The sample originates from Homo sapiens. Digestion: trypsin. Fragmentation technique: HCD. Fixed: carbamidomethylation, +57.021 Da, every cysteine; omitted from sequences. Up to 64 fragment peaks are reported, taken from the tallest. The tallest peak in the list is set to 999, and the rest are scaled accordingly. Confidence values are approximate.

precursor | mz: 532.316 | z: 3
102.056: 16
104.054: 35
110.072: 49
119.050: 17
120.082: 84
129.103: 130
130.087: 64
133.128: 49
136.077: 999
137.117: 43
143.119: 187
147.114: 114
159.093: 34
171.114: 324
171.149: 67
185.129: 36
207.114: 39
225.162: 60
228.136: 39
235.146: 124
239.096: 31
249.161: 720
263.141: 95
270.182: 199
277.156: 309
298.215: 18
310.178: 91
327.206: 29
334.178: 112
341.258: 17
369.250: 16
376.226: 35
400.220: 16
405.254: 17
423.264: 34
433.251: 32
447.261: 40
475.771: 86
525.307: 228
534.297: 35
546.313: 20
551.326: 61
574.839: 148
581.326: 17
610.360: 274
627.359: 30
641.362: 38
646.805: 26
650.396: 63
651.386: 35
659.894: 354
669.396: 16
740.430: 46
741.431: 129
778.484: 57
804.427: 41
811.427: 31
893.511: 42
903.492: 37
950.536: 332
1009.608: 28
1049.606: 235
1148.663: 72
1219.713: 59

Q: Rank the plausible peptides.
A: LYVAVVGDKVQLYK [near certain]

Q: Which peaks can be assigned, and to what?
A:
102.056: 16 n/a
104.054: 35 n/a
110.072: 49 n/a
119.050: 17 n/a
120.082: 84 n/a
129.103: 130 y1-H2O+
130.087: 64 y1-NH3+
133.128: 49 n/a
136.077: 999 Imm-Y
137.117: 43 n/a
143.119: 187 internal VA-CO
147.114: 114 y1+
159.093: 34 n/a
171.114: 324 internal VA
171.149: 67 n/a
185.129: 36 n/a
207.114: 39 n/a
225.162: 60 n/a
228.136: 39 internal VQ
235.146: 124 internal YV-CO
239.096: 31 n/a
249.161: 720 a2+
263.141: 95 internal YV
270.182: 199 internal VAV
277.156: 309 b2+
298.215: 18 n/a
310.178: 91 y2+
327.206: 29 internal AVVG
334.178: 112 internal YVA
341.258: 17 n/a
369.250: 16 internal VAVV
376.226: 35 b3+
400.220: 16 internal VGDK
405.254: 17 y3-H2O+
423.264: 34 y3+
433.251: 32 n/a
447.261: 40 b4+
475.771: 86 y8++
525.307: 228 y9++
534.297: 35 y4-NH3+
546.313: 20 n/a
551.326: 61 y4+
574.839: 148 y10++
581.326: 17 n/a
610.360: 274 y11++
627.359: 30 n/a
641.362: 38 n/a
646.805: 26 n/a
650.396: 63 y5+
651.386: 35 y12-NH3++
659.894: 354 y12++
669.396: 16 n/a
740.430: 46 n/a
741.431: 129 y13++
778.484: 57 y6+
804.427: 41 n/a
811.427: 31 n/a
893.511: 42 y7+
903.492: 37 n/a
950.536: 332 y8+
1009.608: 28 n/a
1049.606: 235 y9+
1148.663: 72 y10+
1219.713: 59 y11+

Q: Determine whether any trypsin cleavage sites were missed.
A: 1 in total, after K9.

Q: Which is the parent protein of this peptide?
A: Arf-GAP with Rho-GAP domain, ANK repeat and PH domain-containing protein 1 (ARAP1, Q96P48), residues 456 to 469.